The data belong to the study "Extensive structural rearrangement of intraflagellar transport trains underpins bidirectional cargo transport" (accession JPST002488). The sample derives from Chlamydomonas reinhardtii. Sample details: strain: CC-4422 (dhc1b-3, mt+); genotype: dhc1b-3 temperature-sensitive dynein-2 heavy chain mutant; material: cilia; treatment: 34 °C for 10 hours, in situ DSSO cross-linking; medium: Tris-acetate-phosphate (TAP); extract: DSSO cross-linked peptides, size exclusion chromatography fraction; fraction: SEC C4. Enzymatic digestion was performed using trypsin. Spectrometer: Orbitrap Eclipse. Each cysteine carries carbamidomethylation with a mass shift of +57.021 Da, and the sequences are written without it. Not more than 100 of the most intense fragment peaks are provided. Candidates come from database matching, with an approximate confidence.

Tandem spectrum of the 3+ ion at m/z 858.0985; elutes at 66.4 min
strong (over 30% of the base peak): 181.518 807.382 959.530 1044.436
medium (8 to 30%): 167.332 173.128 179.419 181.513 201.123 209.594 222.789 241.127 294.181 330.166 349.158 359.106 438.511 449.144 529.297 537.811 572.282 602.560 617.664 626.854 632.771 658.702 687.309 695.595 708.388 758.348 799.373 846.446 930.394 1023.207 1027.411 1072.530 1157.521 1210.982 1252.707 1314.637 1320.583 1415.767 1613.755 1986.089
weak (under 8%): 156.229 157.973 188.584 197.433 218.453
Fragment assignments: 572.28 y4+ | 687.31 y5+ +D | 758.35 y6+ +A | 930.39 y8+ +GD | 1044.44 y9+ +N | 1157.52 y10+ +I | 1320.58 y11+ +Y | 1613.76 y14+ +PPV | 807.38 y14++ | 1072.53 y18++ | 201.12 b2+ +SL | 330.17 b3+ +E | 846.45 b7+ | 959.53 b8+ +L | 1252.71 b11+ +PPV | 626.85 b11++ | 1415.77 b12+ +Y | 708.39 b12++ | 1027.41 y9-NH3+ | 173.13 a2+ | 294.18 int. PPV
Peptide matches:
1. SLEVFNRLPPVYINGDADAYYR, 99%
PTMs: none
Precursor error: -0.8 ppm
Bonds covered: 12 of 21
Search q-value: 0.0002
Neutral mass: 2571.274 Da
Order not fixed by the main ion series: S1-L2, F5-R7, P9-V11, G15-D16, A19-R22